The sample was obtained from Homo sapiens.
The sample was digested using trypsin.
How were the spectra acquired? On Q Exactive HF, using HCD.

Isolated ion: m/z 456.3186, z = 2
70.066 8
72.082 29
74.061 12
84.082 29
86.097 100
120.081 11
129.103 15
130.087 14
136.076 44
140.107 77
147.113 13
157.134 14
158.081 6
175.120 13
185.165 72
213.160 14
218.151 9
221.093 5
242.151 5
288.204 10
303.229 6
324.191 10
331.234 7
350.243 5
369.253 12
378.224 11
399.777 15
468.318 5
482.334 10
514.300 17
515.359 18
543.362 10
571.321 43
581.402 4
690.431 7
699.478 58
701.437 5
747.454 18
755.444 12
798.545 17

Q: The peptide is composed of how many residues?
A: Residue count: 7.

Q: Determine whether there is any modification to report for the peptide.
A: Affirmative: propionylation on K3 and propionylation on K4.

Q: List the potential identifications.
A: {"LVK[+56.0262]K[+56.0262]LAK": "fairly high"}

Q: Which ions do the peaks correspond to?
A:
72.082: Imm-V
84.082: Imm-K-NH3
86.097: Imm-L/I
129.103: y1-H2O
130.087: y1-NH3
147.113: y1
185.165: a2
213.160: b2
218.151: y2
331.234: y3
350.243: y5++
369.253: int. K[+56.0262]K[+56.0262]
399.777: y6++
468.318: int. VK[+56.0262]K[+56.0262]
482.334: int. K[+56.0262]K[+56.0262]L
515.359: y4
581.402: b4
699.478: y5
798.545: y6

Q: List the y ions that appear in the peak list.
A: y1, y2, y3, y4, y5 and y6.